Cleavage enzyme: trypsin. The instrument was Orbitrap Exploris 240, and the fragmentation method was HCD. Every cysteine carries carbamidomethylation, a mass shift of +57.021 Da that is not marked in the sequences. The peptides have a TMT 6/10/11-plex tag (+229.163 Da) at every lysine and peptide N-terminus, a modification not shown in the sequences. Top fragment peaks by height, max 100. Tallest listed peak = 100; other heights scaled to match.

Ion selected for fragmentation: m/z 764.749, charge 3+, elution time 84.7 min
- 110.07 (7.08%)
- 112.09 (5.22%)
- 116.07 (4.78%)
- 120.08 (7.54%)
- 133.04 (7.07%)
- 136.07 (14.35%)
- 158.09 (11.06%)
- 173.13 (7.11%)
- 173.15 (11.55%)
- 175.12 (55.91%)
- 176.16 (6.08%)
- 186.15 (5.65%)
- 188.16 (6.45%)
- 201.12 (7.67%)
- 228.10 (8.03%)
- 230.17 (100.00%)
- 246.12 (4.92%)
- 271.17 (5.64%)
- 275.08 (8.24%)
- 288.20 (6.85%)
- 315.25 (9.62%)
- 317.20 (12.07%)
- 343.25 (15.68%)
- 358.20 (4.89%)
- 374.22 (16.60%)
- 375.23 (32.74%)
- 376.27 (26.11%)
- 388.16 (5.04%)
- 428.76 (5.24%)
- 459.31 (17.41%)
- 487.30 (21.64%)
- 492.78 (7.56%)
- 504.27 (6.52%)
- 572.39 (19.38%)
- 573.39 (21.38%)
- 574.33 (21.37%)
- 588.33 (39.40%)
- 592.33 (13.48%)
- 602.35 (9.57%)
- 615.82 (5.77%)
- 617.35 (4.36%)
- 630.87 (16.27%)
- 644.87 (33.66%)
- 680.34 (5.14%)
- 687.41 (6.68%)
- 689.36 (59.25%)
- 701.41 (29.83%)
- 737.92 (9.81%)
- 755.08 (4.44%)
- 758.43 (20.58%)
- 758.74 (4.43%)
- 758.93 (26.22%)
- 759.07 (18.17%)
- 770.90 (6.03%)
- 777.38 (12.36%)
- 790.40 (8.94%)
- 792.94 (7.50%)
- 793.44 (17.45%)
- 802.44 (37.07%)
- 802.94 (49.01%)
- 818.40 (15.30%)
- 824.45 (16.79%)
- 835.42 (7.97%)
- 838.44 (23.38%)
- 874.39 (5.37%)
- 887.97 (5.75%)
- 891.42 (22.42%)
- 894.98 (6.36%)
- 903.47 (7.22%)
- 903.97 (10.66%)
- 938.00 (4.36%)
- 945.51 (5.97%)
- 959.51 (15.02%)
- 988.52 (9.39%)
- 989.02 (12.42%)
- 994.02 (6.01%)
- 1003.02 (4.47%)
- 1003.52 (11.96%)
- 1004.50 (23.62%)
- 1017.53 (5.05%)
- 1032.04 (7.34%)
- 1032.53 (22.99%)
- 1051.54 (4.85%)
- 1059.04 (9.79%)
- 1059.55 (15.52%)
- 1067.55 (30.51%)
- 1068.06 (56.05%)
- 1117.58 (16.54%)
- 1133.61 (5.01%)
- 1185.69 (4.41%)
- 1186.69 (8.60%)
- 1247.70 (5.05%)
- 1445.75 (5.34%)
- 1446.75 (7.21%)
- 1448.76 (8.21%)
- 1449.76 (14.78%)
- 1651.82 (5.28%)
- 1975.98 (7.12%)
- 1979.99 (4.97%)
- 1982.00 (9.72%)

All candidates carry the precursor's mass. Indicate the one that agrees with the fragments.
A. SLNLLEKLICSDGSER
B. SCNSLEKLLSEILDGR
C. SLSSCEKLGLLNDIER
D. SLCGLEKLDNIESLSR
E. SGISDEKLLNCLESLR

Choice E, SGISDEKLLNCLESLR.

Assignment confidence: confident
Matched peaks: 175.12 = y1 | 288.20 = y2 | 375.23 = y3 | 504.27 = y4 | 617.35 = y5 | 777.38 = y6 | 891.42 = y7 | 1004.50 = y8 | 1117.58 = y9 | 737.92 = y10^2 | 802.44 = y11^2 | 903.47 = y13^2 | 988.52 = y15^2 | 317.20 = b1 | 374.22 = b2 | 487.30 = b3 | 574.33 = b4 | 689.36 = b5 | 818.40 = b6 | 588.33 = b7^2 | 644.87 = b8^2 | 701.41 = b9^2 | 758.43 = b10^2 | 838.44 = b11^2 | 894.98 = b12^2 | 959.51 = b13^2 | 1003.02 = b14^2 | 158.09 = y1-17 | 271.17 = y2-17 | 358.20 = y3-17 | 874.39 = y7-17 | 793.44 = y11-18^2 | 994.02 = b14-18^2 | 459.31 = a3 | 790.40 = a6 | 758.74 = parent-18^3 | 759.07 = parent-17^3 | 173.13 = internal IS-28 | 201.12 = internal IS | 275.08 = internal NC | 388.16 = internal LNC | 112.09 = imm R-17 | 133.04 = imm C(cam) | 230.17 = intact tag | 758.93 = b10^2 M+1 | 802.94 = y11^2 M+1 | 903.97 = y13^2 M+1 | 989.02 = y15^2 M+1